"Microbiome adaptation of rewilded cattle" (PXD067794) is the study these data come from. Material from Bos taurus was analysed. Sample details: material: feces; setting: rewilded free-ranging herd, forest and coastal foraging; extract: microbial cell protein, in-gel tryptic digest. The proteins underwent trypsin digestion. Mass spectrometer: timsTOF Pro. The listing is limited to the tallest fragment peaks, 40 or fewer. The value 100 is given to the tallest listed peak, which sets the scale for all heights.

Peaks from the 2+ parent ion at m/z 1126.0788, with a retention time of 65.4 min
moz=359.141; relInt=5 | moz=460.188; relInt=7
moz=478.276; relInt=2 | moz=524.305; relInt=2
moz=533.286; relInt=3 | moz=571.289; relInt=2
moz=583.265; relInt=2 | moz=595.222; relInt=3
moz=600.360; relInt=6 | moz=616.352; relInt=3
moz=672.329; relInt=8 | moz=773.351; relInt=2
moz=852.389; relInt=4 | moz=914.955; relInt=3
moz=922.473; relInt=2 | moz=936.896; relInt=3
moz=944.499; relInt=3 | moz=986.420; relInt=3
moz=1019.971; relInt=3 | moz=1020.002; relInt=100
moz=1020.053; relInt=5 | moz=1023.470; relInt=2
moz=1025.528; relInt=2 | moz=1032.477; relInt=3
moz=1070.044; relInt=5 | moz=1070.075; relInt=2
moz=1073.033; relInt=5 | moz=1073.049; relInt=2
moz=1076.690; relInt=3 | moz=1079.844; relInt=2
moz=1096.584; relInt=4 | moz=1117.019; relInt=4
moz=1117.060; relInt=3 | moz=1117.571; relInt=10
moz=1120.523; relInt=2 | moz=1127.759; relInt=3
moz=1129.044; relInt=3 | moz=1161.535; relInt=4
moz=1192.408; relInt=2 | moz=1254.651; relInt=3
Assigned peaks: y4 524.305 | y11 1254.651 | y18^2 1020.002 | b5 571.289 | b6 672.329 | y8-17 922.473 | precursor-18^2 1117.060 | precursor-17^2 1117.571
Best match: LVPNM(ox)TPEVVSEQVTSYLTK
Match probability: 90%
Modified residues: oxidation on M5
Molecular formula: C99H163N23O34S
Calculated monoisotopic mass: 2250.1454 Da
Error: -1.0 ppm
Cleavages seen: 5 of 19
Protein: Cytosolic non-specific dipeptidase (CNDP2, Q3ZC84)
Location: 344-363
Precursor neutral mass: 2250.143 Da